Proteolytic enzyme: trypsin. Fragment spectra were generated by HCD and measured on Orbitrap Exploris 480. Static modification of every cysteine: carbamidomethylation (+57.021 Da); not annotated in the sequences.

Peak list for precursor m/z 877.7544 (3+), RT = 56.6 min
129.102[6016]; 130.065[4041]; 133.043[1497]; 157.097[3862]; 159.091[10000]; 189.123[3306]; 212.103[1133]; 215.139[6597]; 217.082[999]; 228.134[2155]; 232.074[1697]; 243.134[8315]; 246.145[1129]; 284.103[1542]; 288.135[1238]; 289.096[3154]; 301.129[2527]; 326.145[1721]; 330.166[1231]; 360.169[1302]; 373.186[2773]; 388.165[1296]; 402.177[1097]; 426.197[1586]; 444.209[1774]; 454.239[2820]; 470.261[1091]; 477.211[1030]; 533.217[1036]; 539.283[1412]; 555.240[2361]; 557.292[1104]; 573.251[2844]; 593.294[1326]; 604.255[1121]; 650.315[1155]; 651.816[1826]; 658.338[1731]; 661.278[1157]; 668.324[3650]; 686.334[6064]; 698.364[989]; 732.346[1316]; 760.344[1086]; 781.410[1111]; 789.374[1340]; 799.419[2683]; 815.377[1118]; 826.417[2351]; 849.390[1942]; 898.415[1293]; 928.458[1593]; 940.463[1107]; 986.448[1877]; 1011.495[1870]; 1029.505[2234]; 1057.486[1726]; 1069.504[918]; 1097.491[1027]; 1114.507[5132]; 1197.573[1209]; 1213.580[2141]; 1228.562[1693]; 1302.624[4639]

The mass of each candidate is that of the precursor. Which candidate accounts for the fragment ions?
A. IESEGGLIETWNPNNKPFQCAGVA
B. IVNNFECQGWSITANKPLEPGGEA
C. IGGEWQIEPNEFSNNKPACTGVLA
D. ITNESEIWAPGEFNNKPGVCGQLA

IESEGGLIETWNPNNKPFQCAGVA, labeled A. How many b and y ions does each candidate match? 14 for A, 1 for B, 1 for C and 1 for D.

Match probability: 99%
Fragment annotation: internal GV-CO 129.102, imm C(cam) 133.043, internal GV 157.097, imm W 159.091, y2 189.123, internal NP 212.103, a2 215.139, internal ES 217.082, y3-H2O 228.134, internal CA 232.074, b2 243.134, y3 246.145, internal TW 288.135, internal QC 289.096, internal WN 301.129, internal NPN 326.145, b3 330.166, internal PFQ 373.186, internal CAGV 388.165, internal TWN 402.177, internal PNNK 454.239, y5 477.211, internal PFQC 533.217, b6-H2O 555.240, b6 573.251, internal PFQCA 604.255, y12++ 651.816, a7 658.338, internal PFQCAG 661.278, b7-H2O 668.324, b7 686.334, internal PNNKPF 698.364, b8-H2O 781.410, b8 799.419, y8 849.390, b9 928.458, b17++ 940.463, b10-H2O 1011.495, b10 1029.505, b19-NH3++ 1069.504, b11-H2O 1197.573, y12 1302.624